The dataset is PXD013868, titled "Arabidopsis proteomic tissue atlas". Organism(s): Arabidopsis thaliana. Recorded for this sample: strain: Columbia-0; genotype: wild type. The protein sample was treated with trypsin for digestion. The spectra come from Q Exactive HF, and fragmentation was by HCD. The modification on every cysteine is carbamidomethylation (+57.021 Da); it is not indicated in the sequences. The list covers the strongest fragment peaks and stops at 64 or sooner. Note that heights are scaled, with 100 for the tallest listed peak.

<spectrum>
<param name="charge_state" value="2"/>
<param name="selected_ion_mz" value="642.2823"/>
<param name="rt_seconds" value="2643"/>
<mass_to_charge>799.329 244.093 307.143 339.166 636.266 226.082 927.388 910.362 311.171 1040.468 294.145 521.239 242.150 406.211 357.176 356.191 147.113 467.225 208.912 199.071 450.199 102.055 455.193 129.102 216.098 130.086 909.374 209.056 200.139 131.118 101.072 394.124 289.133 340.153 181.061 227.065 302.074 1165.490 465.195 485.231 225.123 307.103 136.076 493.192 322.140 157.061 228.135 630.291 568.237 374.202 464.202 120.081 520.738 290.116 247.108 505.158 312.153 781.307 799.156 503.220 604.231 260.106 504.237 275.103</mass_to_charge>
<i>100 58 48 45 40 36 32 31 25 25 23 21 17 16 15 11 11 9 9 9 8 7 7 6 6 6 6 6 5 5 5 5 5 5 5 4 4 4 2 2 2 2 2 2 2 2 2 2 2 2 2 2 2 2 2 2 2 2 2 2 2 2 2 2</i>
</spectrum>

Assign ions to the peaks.
Q immonium	101.072
a1	102.055
y1-H2O	129.102
y1-NH3	130.086
Y immonium	136.076
y1	147.113
int(NL-CO)	200.139
a2	216.098
b2-H2O	226.082
b2-NH3	227.065
int(NL)	228.135
int(LQ)	242.150
b2	244.093
int(VC)	260.106
y2-H2O	289.133
y2-NH3	290.116
y2	307.143
b3-H2O	339.166
b3-NH3	340.153
int(NLQ)	356.191
b3	357.176
int(YDD)	394.124
y3	406.211
y7-H2O²⁺	455.193
y7²⁺	464.202
b4-H2O	467.225
b4	485.231
int(YDDV)	493.192
y8²⁺	520.738
y4	521.239
b5-H2O	630.291
y5	636.266
y6	799.329
y7-H2O	909.374
y7-NH3	910.362
y7	927.388
y8	1040.468

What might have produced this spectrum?
ENLQYDDVCK
Estimated confidence: 99%
Lower-ranked matches: -

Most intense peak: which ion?
m/z 799.329 is identified as y6, representing the last 6 residues (YDDVCK), charge 1+.